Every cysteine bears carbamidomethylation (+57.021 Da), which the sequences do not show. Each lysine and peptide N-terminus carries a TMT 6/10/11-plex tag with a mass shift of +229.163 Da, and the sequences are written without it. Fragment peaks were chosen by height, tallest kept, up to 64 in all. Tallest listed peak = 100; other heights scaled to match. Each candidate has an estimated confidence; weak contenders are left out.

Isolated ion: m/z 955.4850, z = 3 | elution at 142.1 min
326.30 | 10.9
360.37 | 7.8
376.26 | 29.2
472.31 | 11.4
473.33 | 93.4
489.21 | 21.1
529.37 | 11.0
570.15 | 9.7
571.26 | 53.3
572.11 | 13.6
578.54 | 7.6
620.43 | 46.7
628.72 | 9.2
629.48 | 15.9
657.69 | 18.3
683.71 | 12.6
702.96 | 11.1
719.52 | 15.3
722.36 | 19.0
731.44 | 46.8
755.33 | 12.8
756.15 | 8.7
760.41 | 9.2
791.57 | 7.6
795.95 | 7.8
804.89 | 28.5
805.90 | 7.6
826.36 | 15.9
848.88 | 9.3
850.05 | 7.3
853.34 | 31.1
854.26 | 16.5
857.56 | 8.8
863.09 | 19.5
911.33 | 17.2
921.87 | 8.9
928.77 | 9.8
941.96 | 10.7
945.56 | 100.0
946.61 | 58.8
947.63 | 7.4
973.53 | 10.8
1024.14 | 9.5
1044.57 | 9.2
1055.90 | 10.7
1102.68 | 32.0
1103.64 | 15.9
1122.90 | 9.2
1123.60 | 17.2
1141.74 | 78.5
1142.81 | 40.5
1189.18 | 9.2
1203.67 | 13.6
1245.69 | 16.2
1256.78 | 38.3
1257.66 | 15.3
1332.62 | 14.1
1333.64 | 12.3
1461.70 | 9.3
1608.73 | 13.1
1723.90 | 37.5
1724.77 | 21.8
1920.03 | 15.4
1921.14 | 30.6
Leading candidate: ELGPEAM[+15.9949]ETEEFDPVPEVMIK
Probability correct: 99%
Lower-ranked matches: none
Mods: oxidation on M7
Calculated monoisotopic mass: 2863.4277 Da
Share of listed intensity explained: 70%
Bonds covered: 16 of 20
Source protein: Cell division control protein 48 E (PAPYR_6990, A0ABQ8UE22)
Protein positions: 778-798
Peak identities: 360.37 y(4)++, 376.26 y(1), 472.31 b(2), 473.33 y(6)++, 529.37 b(3), 571.26 y(8)++, 620.43 y(3), 719.52 y(4), 722.36 b(11)-H2O++, 731.44 b(11)++, 755.33 b(5), 795.95 b(12)-H2O++, 804.89 b(12)++, 826.36 b(6), 853.34 b(13)-H2O++, 911.33 b(14)++, 945.56 y(6), 973.53 b(7), 1044.57 y(7), 1055.90 y(16)++, 1102.68 b(8), 1103.64 b(8) iso1, 1122.90 b(18)++, 1141.74 y(8), 1142.81 y(8) iso1, 1203.67 b(9), 1256.78 y(9), 1257.66 y(9) iso1, 1332.62 b(10), 1333.64 b(10) iso1, 1461.70 b(11), 1608.73 b(12), 1723.90 b(13), 1724.77 b(13) iso1, 1920.03 b(15)

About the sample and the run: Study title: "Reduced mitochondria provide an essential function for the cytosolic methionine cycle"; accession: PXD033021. The sample derives from Paratrimastix pyriformis. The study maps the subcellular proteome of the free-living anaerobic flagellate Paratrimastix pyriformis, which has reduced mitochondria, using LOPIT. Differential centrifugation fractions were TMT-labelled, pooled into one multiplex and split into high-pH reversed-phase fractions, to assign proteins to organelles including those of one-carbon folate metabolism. The sample: material: cells; tmt channels: differential centrifugation subcellular fractions (LOPIT). The proteins were cleaved with trypsin. MS instrument: Orbitrap Fusion | fragmentation: CID. MS2 resolution: low (0.5 m/z tolerance).